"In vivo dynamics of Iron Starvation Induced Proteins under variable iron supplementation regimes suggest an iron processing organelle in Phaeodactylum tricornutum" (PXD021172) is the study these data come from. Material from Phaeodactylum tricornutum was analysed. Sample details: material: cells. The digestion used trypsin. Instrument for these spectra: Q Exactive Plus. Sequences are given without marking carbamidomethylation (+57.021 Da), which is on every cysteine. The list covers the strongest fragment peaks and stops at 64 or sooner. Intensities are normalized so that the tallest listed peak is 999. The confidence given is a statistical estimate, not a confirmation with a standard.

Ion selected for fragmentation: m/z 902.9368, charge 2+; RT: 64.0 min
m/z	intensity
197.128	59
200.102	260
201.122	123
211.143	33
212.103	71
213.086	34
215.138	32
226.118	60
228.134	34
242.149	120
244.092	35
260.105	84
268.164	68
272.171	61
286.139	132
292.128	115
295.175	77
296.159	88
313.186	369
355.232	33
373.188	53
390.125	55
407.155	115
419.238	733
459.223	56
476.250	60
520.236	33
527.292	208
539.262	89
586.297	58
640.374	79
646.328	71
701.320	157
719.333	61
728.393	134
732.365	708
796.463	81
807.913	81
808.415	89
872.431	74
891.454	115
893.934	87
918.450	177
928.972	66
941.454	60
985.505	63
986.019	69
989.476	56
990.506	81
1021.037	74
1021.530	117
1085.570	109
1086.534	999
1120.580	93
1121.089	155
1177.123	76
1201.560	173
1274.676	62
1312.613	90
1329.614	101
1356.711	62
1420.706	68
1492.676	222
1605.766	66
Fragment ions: 1086.534 (y9), 419.238 (y3), 732.365 (y6), 313.186 (b3), 200.102 (b2), 1492.676 (y12), 918.450 (y7), 1201.560 (y10), 701.320 (b6-H2O), 407.155 (YQD internal), 292.128 (YQ internal), 1329.614 (y11), 296.159 (b3-NH3), 893.934 (parent-H2O^2+), 295.175 (b3-H2O), 1605.766 (y13), 719.333 (b6), 476.250 (b4), 586.297 (b5-H2O), 459.223 (b4-NH3), 989.476 (y8), 244.092 (QD internal), 213.086 (DP internal), 520.236 (IYQD internal)
Best match: QAIYQDPAWPTDPFR - confident
Mods: none
Molecular formula: C84H117N21O24
Intensity explained: 60%
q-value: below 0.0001
Protein's organism: Phaeodactylum tricornutum
Measured neutral mass: 1803.859 Da
Residues whose order the peaks leave open: Q1-A2, P10-D12, P13-R15